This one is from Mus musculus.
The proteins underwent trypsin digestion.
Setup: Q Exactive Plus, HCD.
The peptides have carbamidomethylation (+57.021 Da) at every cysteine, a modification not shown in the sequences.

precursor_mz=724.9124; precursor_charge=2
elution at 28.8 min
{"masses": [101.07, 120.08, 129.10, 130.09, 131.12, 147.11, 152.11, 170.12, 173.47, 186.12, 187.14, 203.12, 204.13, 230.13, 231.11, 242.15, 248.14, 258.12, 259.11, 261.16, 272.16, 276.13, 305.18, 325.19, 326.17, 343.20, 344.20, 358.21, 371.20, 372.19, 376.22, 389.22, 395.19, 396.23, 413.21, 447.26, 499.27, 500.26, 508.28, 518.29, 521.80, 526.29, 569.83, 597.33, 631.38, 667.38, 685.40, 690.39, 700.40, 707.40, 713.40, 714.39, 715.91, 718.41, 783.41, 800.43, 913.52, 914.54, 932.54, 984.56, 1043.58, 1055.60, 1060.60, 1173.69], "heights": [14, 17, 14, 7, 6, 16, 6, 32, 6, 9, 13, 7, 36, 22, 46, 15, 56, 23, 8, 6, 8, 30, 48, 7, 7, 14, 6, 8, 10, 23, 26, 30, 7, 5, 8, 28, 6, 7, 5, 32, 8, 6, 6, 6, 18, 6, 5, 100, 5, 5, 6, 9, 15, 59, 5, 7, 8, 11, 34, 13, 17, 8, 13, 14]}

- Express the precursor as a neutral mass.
  1447.810 Da, where the mass equals 2 times (m/z − 1.00728).

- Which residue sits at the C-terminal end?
  Residue: lysine (K).

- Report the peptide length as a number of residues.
  13 residues long.

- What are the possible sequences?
  QFLQK(hib)SLAAATGK - good

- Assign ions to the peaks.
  {"y1+": 147.11, "y2+": 204.13, "y3+": 305.18, "y4+": 376.22, "y5+": 447.26, "y6+": 518.29, "y7+": 631.38, "y8+": 718.41, "y9+": 932.54, "y10+": 1060.60, "y11+": 1173.69, "b2+": 276.13, "b3+": 389.22, "y1-H2O+": 129.10, "y1-NH3+": 130.09, "y2-H2O+": 186.12, "y4-H2O+": 358.21, "y8-H2O+": 700.40, "y9-H2O+": 914.54, "y10-NH3+": 1043.58, "y10-H2O++": 521.80, "b2-H2O+": 258.12, "b2-NH3+": 259.11, "b3-NH3+": 372.19, "b4-H2O+": 499.27, "b5-H2O+": 713.40, "b5-NH3+": 714.39, "b6-H2O+": 800.43, "b7-H2O+": 913.52, "b8-H2O+": 984.56, "b9-H2O+": 1055.60, "a1+": 101.07, "a2+": 248.14, "precursor-H2O++": 715.91, "internal-LQ": 242.15, "internal-FL": 261.16, "internal-SLA": 272.16, "internal-QK(hib)": 343.20, "Imm-F": 120.08}

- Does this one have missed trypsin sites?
  No missed cleavages.

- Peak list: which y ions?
  y1, y2, y3, y4, y5, y6, y7, y8, y9, y10 and y11.